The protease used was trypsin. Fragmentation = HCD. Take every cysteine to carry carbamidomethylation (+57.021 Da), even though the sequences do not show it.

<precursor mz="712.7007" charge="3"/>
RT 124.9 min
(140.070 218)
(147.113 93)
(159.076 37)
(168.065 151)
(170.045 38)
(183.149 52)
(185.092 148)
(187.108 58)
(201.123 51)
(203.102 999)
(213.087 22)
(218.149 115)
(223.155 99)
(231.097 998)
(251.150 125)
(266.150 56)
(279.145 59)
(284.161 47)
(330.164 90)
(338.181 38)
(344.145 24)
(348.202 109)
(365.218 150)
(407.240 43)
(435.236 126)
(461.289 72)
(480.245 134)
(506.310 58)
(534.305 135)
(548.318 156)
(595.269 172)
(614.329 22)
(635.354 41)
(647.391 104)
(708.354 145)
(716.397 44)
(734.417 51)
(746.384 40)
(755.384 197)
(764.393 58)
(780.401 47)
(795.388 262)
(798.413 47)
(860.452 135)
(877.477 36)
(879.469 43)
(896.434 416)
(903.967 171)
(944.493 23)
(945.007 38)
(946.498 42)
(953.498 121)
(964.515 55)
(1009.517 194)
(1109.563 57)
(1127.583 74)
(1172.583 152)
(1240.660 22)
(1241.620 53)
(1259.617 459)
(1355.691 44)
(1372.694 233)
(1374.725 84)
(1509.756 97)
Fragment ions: y1 +K 147.11; y2 +A 218.15; y3 +F 365.22; y4 +D 480.25; y5 +D 595.27; y6 +L 708.35; y7 +S 795.39; y8 +T 896.43; y9 +L 1009.52; y10 +Y 1172.58; y11 +S 1259.62; y12 +I 1372.69; y13 +H 1509.76; y13^2 755.38; y15^2 +PI 860.45; y16^2 +S 903.97; y17^2 +V 953.50; b2 +TE 231.10; b3 +V 330.16; b7 764.39; b8 +I 877.48; b9 +S 964.52; b10 +Y 1127.58; b11 +L 1240.66; y2-17 201.12; y17-18^2 944.49; b2-18 213.09; b7-18 746.38; b9-18 946.50; b10-18 1109.56; a2 203.10; internal-SP 185.09; internal-VS 187.11; internal-IH-28 223.16; internal-IH 251.15; internal-VSP-18 266.15; internal-VSP 284.16; internal-HIS 338.18; internal-LDD 344.15; internal-PIH 348.20; internal-SPIH 435.24; internal-PIHI 461.29; internal-PIHIS 548.32
Leading candidate: TEVSPIHISYLTSLDDFAK
Match confidence: 0.99
Modified residues: none; Explained intensity: 83%; From protein: PilZ domain-containing protein (B9G79_01000, A0A1Z3N439); Protein positions: 14-32; Protein's organism: Bdellovibrio bacteriovorus; Precursor neutral mass: 2135.080 Da; Order taken from the database: T1-E2, P5-I6